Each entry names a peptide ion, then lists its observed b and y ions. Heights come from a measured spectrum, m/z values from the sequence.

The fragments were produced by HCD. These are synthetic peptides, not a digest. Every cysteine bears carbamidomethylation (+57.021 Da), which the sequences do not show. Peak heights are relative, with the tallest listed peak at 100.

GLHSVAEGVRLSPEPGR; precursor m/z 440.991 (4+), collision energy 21
165.100	20	y3 2+
171.113	2	b2
175.119	5	y1
232.140	4	y2
278.148	8	y5 2+
283.158	3	b6 2+
308.172	2	b3
329.193	100	y3
347.680	9	b7 2+
402.891	21	b12 3+
435.242	4	b13 3+
456.253	3	y13 3+
456.257	3	y8 2+
458.236	3	y4
478.256	4	b14 3+
494.272	5	b5
503.775	3	b10 2+
534.301	29	y10 2+
555.289	7	y5
560.317	9	b11 2+
565.309	8	b6
598.823	15	y11 2+
603.833	86	b12 2+
634.341	4	y12 2+
716.881	14	b14 2+

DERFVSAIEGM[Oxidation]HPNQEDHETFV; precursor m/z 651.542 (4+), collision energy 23
118.086	36	y1
245.077	17	b2
265.155	6	y2
324.161	3	b5 2+
367.677	8	b6 2+
403.196	18	b7 2+
459.738	13	b8 2+
524.259	9	b9 2+
548.246	8	b4
562.567	3	y14 3+
600.262	21	y15 3+
647.315	22	b5
734.347	13	b6
778.825	53	y13 2+
780.338	25	b20 3+
805.384	85	b7
829.361	25	b21 3+
843.347	100	y14 2+
899.889	18	y15 2+
918.468	22	b8
935.407	8	y16 2+
978.923	8	y17 2+
1215.528	4	y10

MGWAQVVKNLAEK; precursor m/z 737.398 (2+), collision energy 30
147.113	41	y1
189.069	6	b2
276.155	36	y2
347.193	28	y3
375.149	78	b3
446.186	56	b4
460.277	13	y4
507.763	6	b9 2+
514.809	15	y9 2+
550.327	58	y10 2+
564.305	2	b10 2+
574.244	22	b5
574.320	31	y5
599.824	2	b11 2+
643.367	54	y11 2+
664.345	3	b12 2+
671.878	59	y12 2+
673.313	37	b6
702.414	56	y6
772.381	23	b7
801.483	100	y7
900.551	77	y8
1014.519	10	b9
1028.610	65	y9
1099.647	64	y10
1127.603	15	b10
1198.640	21	b11
1285.726	4	y11
1327.683	14	b12
1342.748	4	y12

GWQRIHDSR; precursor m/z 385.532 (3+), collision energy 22
175.119	8	y1
244.108	18	b2
257.622	3	y4 2+
262.151	24	y2
264.638	3	b4 2+
377.178	15	y3
389.709	9	b6 2+
392.215	7	y6 2+
447.222	11	b7 2+
456.244	100	y7 2+
514.237	7	y4
528.268	5	b4
641.352	4	b5

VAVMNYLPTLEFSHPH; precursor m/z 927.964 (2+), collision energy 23
156.077	23	y1
253.130	24	y2
270.181	13	b3
624.289	10	y5
678.328	12	b6
791.412	20	b7
793.377	24	y13 2+
842.911	12	y14 2+
1064.516	100	y9
1177.600	28	y10
1340.663	14	y11
1454.706	13	y12

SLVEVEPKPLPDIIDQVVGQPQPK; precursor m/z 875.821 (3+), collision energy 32
147.113	20	y1
201.123	56	b2
244.166	82	y2
299.171	16	y5 2+
300.192	25	b3
429.234	29	b4
469.277	87	y4
528.303	21	b5
597.336	10	y5
654.357	64	y6
657.345	15	b6
709.401	11	b13 2+
753.425	100	y7
852.494	33	y8
872.486	14	y16 2+
980.552	26	y9
1095.579	41	y10
1304.710	36	b12
1417.794	31	b13

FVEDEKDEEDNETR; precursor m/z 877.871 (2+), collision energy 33
175.119	14	y1
247.144	61	b2
276.167	45	y2
376.187	11	b3
405.209	6	y3
491.214	23	b4
519.252	55	y4
568.247	22	y9 2+
620.256	9	b5
632.768	25	y10 2+
634.279	25	y5
690.281	28	y11 2+
748.351	3	b6
754.803	61	y12 2+
763.322	28	y6
804.337	27	y13 2+
863.378	11	b7
892.364	51	y7
992.421	5	b8
1007.391	100	y8
1121.463	3	b9
1135.486	49	y9
1236.490	7	b10
1264.529	29	y10
1350.533	1	b11
1379.556	30	y11
1479.576	3	b12
1508.598	37	y12
1607.667	1	y13

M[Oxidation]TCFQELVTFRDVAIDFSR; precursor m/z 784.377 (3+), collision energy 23
175.119	2	y1
249.090	40	b2
409.121	19	b3
409.219	10	y3
524.246	3	y4
539.786	5	y9 2+
556.189	5	b4
613.320	9	y10 2+
637.330	6	y5
663.844	55	y11 2+
684.248	5	b5
708.367	11	y6
713.378	31	y12 2+
715.334	4	b11 2+
769.920	31	y13 2+
772.847	2	b12 2+
807.436	2	y7
813.291	3	b6
822.381	3	b13 2+
834.441	42	y14 2+
857.900	3	b14 2+
898.471	51	y15 2+
914.442	3	b15 2+
922.463	4	y8
926.375	5	b7
972.005	71	y16 2+
1025.443	8	b8
1052.020	100	y17 2+
1102.544	18	y18 2+
1273.559	2	b10

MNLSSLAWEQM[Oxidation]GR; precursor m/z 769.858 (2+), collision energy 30
175.119	3	y1
232.140	8	y2
246.091	100	b2
359.175	29	b3
379.176	6	y3
446.207	7	b4
507.234	17	y4
533.239	1	b5
636.277	34	y5
646.323	4	b6
717.360	2	b7
822.356	67	y6
893.393	67	y7
903.439	1	b8
1006.477	25	y8
1093.510	38	y9
1180.542	41	y10
1293.626	12	y11